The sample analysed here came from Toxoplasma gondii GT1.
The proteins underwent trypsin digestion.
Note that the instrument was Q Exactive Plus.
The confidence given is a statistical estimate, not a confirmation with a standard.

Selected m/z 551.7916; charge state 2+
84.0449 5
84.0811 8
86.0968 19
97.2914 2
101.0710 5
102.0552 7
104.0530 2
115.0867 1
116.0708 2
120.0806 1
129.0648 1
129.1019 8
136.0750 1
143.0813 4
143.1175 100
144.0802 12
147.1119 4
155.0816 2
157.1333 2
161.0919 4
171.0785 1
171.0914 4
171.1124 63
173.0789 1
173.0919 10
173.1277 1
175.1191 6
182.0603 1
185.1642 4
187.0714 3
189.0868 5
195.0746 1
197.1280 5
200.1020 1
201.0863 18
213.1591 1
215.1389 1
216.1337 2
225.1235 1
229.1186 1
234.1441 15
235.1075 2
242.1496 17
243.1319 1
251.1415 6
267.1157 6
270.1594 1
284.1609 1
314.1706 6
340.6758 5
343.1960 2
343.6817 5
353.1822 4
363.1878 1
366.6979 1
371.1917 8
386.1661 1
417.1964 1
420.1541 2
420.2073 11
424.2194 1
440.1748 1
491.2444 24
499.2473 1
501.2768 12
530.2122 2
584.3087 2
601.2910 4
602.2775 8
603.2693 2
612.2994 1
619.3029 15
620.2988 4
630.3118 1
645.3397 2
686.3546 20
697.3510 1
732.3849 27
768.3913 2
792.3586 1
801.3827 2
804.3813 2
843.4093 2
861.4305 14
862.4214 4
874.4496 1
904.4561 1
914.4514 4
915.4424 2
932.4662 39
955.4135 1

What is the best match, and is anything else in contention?
AVAELQAGESK [very high, 99%]

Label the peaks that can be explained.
[(143.1175, "a2"), (171.1124, "b2"), (932.4662, "y9"), (732.3849, "y7"), (491.2444, "y5"), (86.0968, "immonium L/I"), (201.0863, "internal-AE"), (242.1496, "b3"), (234.1441, "y2"), (619.3029, "y6"), (861.4305, "y8"), (420.2073, "y4"), (173.0919, "internal-AE-28"), (129.1019, "y1-18"), (371.1917, "b4"), (602.2775, "y6-17"), (84.0811, "immonium K-17"), (102.0552, "immonium E"), (314.1706, "internal-AEL"), (101.0710, "immonium Q"), (84.0449, "immonium E-18"), (147.1119, "y1"), (601.2910, "y6-18"), (353.1822, "b4-18"), (914.4514, "y9-18"), (187.0714, "internal-GE"), (343.1960, "a4"), (216.1337, "y2-18"), (915.4424, "y9-17"), (363.1878, "y3"), (366.6979, "y7(2+)"), (386.1661, "internal-QAGE"), (243.1319, "internal-EL"), (129.0648, "internal-AG"), (215.1389, "internal-EL-28"), (200.1020, "internal-QA"), (225.1235, "internal-EL-18")]

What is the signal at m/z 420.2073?
The ion y4 accounts for m/z 420.2073: the last 4 residues (GESK), charge 1+.

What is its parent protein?
Putative long-chain fatty acid CoA ligase (TGGT1_243800, S7VU20), residues 240 to 250.

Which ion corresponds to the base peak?
Ion: a2. m/z: 143.1175. Corresponds to the first 2 residues (AV), charge 1+, minus CO.

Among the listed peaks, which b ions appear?
b2, b3 and b4.